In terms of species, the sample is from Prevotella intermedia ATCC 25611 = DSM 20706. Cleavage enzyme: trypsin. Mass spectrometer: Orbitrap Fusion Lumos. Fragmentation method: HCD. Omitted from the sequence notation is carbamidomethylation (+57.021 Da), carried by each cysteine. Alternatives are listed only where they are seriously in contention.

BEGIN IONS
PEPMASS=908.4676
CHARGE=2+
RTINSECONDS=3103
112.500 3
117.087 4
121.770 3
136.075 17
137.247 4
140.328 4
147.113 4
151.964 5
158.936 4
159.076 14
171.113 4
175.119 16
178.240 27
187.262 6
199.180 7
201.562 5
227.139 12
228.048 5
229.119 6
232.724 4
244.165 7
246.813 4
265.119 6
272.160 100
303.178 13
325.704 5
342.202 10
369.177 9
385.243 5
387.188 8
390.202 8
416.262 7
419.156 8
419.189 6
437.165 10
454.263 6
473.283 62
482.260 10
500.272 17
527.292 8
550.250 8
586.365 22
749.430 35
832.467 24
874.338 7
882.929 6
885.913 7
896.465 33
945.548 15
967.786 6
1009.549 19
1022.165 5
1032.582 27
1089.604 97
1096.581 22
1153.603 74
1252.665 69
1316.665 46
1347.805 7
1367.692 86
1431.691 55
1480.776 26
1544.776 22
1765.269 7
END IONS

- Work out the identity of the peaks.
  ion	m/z
y1 +R	175.119
y2 +Q	303.178
y3 +L	416.262
y4 +G	473.283
y5 +L	586.365
y6 +Y	749.430
y7 +M(ox)	896.465
y8 +L	1009.549
y9 +S	1096.581
y10 +G	1153.603
y11 +Y	1316.665
y12 +D	1431.691
y13 +I	1544.776
b2 +TG	159.076
b3 +I	272.160
b4 +I	385.243
b5 +D	500.272
y7-CH4SO	832.467
y8-CH4SO	945.548
y9-CH4SO	1032.582
y10-CH4SO	1089.604
y11-CH4SO	1252.665
y12-CH4SO	1367.692
y13-CH4SO	1480.776
b5-H2O	482.260
a3	244.165
GI internal	171.113
ID internal	229.119
IID internal	342.202
immonium Y	136.075

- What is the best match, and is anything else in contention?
  TGIIDYGSLM(ox)YLGLQR
Reliability: firm, 99%